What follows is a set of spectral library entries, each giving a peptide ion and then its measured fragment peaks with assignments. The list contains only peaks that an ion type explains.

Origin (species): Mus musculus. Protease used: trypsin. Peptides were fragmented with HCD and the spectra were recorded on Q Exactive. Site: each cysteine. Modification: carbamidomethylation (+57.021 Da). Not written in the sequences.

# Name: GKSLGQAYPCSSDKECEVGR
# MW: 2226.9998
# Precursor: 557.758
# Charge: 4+
136.076;622 "imm. Y"
173.128;73 "internal SL-CO"
175.119;37 "y1"
186.087;54 "internal GQ"
186.125;27 "b2"
201.123;48 "internal SL"
230.096;85 "internal PC-CO"
232.141;45 "y2"
257.124;30 "internal GQA"
258.091;141 "internal PC"
286.163;31 "b6++"
299.172;53 "internal LGQ"
321.681;31 "b7++"
331.209;68 "y3"
345.125;21 "internal PCS"
475.203;378 "y12+++"
536.915;19 "b15+++"
547.183;67 "internal PCSSD"
571.323;61 "b6"
574.756;28 "y10-H2O++"
583.761;204 "y10++"
620.278;115 "y5"
624.350;57 "b7-H2O"
625.335;49 "b7-NH3"
642.357;307 "b7"
654.772;60 "y11-H2O++"
655.263;52 "y11-NH3++"
663.777;331 "y11++"
667.302;26 "b13-H2O++"
703.295;47 "y12-H2O++"
712.302;999 "y12++"
749.324;122 "y6"
787.420;32 "b8-H2O"
804.862;71 "b15++"
805.411;77 "b8"
877.422;114 "y7"
992.446;52 "y8"
1079.475;48 "y9"
1148.509;25 "y10-H2O"
1166.511;193 "y10"
1326.536;43 "y11"
$$$$
Reliability: almost certain, 99%

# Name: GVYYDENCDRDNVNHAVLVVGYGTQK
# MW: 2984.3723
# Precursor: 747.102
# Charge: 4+
130.085;40 "y1-NH3"
136.076;999 "imm. Y"
147.113;59 "y1"
157.097;104 "b2"
209.102;26 "internal HA"
257.158;34 "y2-H2O"
258.144;44 "y2-NH3"
275.169;58 "y2"
299.139;212 "internal YY-CO"
320.160;81 "b3"
327.132;39 "internal YY"
376.217;37 "y3"
433.239;71 "y4"
442.158;27 "internal YYD"
596.303;71 "y5"
653.325;259 "y6"
685.260;39 "b11-H2O++"
752.393;198 "y7"
835.055;35 "y22+++"
851.462;140 "y8"
889.406;38 "y23+++"
943.762;38 "y24+++"
964.546;162 "y9"
1063.615;181 "y10"
1134.652;97 "y11"
$$$$
Reliability: almost certain, 99%

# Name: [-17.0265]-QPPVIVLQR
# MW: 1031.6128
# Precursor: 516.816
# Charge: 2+
169.133;999 "internal PV-CO"
175.119;190 "y1"
181.096;366 "a2"
197.128;370 "internal PV"
209.092;375 "b2"
303.177;191 "y2"
306.145;120 "b3"
341.217;114 "internal VLQ"
377.218;306 "a4"
405.213;291 "b4"
416.263;401 "y3"
628.413;870 "y5"
727.482;172 "y6"
824.533;554 "y7"
$$$$
Reliability: almost certain, 99%